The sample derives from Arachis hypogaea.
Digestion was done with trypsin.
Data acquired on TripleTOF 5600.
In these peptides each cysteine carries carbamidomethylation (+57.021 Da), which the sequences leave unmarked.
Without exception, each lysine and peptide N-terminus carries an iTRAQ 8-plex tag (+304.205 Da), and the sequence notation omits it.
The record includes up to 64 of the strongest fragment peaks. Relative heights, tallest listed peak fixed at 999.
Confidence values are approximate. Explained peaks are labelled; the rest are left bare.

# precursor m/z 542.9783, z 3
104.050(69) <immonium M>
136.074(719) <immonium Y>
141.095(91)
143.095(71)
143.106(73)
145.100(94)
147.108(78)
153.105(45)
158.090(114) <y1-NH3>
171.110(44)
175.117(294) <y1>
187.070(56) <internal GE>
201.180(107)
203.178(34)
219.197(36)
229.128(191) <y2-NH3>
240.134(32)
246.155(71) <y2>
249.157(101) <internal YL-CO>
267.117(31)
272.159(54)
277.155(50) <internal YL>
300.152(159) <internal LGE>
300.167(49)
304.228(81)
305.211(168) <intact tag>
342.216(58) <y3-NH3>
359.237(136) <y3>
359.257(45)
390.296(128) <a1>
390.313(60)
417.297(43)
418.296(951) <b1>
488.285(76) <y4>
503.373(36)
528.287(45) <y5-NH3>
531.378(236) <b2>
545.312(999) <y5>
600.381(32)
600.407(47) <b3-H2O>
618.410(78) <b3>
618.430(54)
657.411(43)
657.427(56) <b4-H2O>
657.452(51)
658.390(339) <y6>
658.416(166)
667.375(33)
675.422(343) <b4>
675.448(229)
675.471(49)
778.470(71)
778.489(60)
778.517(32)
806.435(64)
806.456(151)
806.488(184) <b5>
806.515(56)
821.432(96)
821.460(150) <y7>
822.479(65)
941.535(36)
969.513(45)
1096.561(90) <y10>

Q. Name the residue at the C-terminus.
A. R (arginine).

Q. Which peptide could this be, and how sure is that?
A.
* LISGMYLGEIAR [99%]

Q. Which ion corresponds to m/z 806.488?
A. That's b5 at m/z 806.488, in other words the first 5 residues (LISGM), charge 1+.

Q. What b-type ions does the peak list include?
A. b1, b2, b3, b4 and b5.

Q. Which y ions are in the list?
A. y1, y2, y3, y4, y5, y6, y7 and y10.

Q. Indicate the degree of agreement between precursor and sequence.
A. The error is +0.8 ppm, given a calculated m/z of 542.9779.